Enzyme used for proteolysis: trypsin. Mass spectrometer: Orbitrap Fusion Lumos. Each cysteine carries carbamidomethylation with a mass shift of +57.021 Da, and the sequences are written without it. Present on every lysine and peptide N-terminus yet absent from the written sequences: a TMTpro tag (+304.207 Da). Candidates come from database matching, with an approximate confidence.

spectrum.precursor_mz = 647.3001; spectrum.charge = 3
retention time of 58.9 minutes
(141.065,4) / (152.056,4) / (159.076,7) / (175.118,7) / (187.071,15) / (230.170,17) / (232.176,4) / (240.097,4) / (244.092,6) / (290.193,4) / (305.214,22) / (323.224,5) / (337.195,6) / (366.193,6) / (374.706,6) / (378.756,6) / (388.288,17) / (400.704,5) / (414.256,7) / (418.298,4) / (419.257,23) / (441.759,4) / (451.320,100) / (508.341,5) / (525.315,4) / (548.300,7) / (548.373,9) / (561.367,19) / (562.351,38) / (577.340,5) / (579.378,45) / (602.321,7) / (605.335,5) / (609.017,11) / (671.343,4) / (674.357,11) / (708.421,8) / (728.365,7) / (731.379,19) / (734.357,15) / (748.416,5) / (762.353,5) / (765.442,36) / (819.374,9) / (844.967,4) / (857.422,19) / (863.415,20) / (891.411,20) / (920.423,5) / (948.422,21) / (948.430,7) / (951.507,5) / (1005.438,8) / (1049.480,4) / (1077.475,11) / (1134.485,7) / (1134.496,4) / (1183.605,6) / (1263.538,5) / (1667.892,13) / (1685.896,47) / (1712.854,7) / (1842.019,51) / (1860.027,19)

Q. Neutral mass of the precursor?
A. The expression (m/z − 1.00728) × 3 evaluates to 1938.878 Da.

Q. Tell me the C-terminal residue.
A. K = lysine.

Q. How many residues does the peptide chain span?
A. Residue count: 11.

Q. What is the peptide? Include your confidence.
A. NWS[+79.9663]GCGEGEQK
Conf.: very high

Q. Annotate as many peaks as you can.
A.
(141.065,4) none / (152.056,4) none / (159.076,7) internal GE-28 / (175.118,7) none / (187.071,15) internal GE / (230.170,17) none / (232.176,4) none / (240.097,4) none / (244.092,6) internal GEG / (290.193,4) y2^2 / (305.214,22) whole tag / (323.224,5) none / (337.195,6) none / (366.193,6) none / (374.706,6) none / (378.756,6) none / (388.288,17) none / (400.704,5) none / (414.256,7) none / (418.298,4) none / (419.257,23) b1 / (441.759,4) none / (451.320,100) y1 / (508.341,5) none / (525.315,4) none / (548.300,7) none / (548.373,9) none / (561.367,19) y2-18 / (562.351,38) y2-17 / (577.340,5) a2 / (579.378,45) y2 / (602.321,7) none / (605.335,5) b2 / (609.017,11) none / (671.343,4) none / (674.357,11) b3-98 / (708.421,8) y3 / (728.365,7) none / (731.379,19) b4-98 / (734.357,15) none / (748.416,5) y4-17 / (762.353,5) none / (765.442,36) y4 / (819.374,9) none / (844.967,4) none / (857.422,19) none / (863.415,20) none / (891.411,20) b5-98 / (920.423,5) none / (948.422,21) none / (948.430,7) b6-98 / (951.507,5) y6 / (1005.438,8) none / (1049.480,4) none / (1077.475,11) b7-98 / (1134.485,7) none / (1134.496,4) b8-98 / (1183.605,6) none / (1263.538,5) b9-98 / (1667.892,13) none / (1685.896,47) none / (1712.854,7) none / (1842.019,51) none / (1860.027,19) none

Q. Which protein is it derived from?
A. Telomerase-binding protein EST1A (Smg6, P61406), residues 329 to 339.